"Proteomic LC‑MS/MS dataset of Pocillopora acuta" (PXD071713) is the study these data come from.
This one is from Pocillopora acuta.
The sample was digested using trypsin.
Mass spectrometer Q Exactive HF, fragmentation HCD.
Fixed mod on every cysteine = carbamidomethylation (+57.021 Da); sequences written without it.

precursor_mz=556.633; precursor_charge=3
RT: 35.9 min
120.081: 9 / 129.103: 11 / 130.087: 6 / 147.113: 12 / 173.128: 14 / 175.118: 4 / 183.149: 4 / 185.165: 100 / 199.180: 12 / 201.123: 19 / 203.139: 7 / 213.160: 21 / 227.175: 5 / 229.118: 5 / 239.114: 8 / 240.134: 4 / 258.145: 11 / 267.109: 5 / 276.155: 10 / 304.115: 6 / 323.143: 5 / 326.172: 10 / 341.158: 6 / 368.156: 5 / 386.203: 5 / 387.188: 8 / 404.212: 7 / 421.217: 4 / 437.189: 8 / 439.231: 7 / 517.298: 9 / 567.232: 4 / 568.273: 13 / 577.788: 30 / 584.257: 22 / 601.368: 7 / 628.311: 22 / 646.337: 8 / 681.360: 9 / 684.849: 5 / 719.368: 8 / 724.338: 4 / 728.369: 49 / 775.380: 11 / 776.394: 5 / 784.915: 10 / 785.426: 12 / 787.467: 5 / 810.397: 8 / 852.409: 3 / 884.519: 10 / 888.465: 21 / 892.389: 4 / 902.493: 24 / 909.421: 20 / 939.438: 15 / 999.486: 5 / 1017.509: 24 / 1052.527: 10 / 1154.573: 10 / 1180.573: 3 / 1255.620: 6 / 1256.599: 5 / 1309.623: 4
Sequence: VISLTHELEELQEK (prob. 99%)
Modified residues: none; Elemental formula: C73H122N18O26; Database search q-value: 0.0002; Observed mass: 1666.877 Da
Annotation: y1-H2O 129.103; y1-NH3 130.087; y1 147.113; int(IS-CO) 173.128; a2 185.165; int(IS) 201.123; b2 213.160; int(TH) 239.114; y2-H2O 258.145; int(HE) 267.109; y2 276.155; int(THE) 368.156; y3-H2O 386.203; y3-NH3 387.188; y3 404.212; int(SLTH) 439.231; y4 517.298; y9^2 577.788; y10^2 628.311; y5 646.337; y11^2 684.849; y12-H2O^2 719.368; y12^2 728.369; y6 775.380; y13-NH3^2 776.394; y13^2 784.915; y7 888.465; y8 1017.509; y9 1154.573; y10 1255.620